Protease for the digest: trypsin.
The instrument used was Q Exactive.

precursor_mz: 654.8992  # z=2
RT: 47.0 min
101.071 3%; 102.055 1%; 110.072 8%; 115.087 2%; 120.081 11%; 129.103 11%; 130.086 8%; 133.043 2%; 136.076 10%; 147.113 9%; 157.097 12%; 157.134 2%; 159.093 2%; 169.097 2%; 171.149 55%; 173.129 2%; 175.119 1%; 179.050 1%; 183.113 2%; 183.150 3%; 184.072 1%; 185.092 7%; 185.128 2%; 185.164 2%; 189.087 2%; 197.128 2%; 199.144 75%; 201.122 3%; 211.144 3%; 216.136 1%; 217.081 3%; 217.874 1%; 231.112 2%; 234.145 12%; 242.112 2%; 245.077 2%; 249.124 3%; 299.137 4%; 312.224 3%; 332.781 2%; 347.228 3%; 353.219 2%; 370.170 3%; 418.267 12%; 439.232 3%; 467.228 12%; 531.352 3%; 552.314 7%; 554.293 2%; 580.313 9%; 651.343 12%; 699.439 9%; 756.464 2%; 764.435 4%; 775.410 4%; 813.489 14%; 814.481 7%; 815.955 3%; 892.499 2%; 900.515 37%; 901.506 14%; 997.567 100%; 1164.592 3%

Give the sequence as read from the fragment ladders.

Taking the precursor at m/z 654.8992 with its charge of 2+, we get a neutral mass of 1307.784 Da.

From a start of water plus a proton (19.018), the y ions read from the C-terminal end:
y1 147.113: +128.095 = K
y2 234.145: +87.032 = S
y3 347.228: +113.083 = L/I
y4 418.267: +71.039 = A
y5 531.352: +113.085 = L/I
y7 699.439: +168.087 = a gap that fits A + P (order open)
y8 756.464: +57.025 = G
y9 813.489: +57.025 = G
y10 900.515: +87.026 = S
y11 997.567: +97.052 = P
Difference between MH+ and the last y ion: 311.22 = a stretch that the mass alone does not identify

Starting from a proton (1.007), the b series reads from the N-terminus:
b2 199.144: +198.137 = perhaps V + V
b3 312.224: +113.080 = L/I

Together the steps give {198.137}LPSGG{168.087}LALSK, with each open stretch written as its mass. L is written for L/I.

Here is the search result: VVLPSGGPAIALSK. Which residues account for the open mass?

Gap 198.137 -> VV (198.137)
Gap 168.087 -> PA (168.090)
Its calculated mass is 1307.781 Da, and the precursor gives 1307.784.

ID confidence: very high, 99%
Fragment annotation:
| m/z | ion |
|---|---|
| 129.10 | y1-18 |
| 130.09 | y1-17 |
| 147.11 | y1 |
| 157.10 | internal-PS-28 |
| 157.13 | internal-AI-28 |
| 169.10 | internal-PA |
| 171.15 | a2 |
| 173.13 | internal-LS-28 |
| 183.11 | internal-LS-18 |
| 183.15 | internal-LP-28 |
| 185.09 | internal-PS |
| 185.13 | internal-AI |
| 199.14 | b2 |
| 201.12 | internal-LS |
| 211.14 | internal-LP |
| 216.14 | y2-18 |
| 234.15 | y2 |
| 242.11 | internal-PSG |
| 299.14 | internal-PSGG |
| 312.22 | b3 |
| 347.23 | y3 |
| 353.22 | internal-PAIA |
| 418.27 | y4 |
| 467.23 | internal-PSGGPA |
| 531.35 | y5 |
| 699.44 | y7 |
| 756.46 | y8 |
| 813.49 | y9 |
| 900.52 | y10 |
| 997.57 | y11 |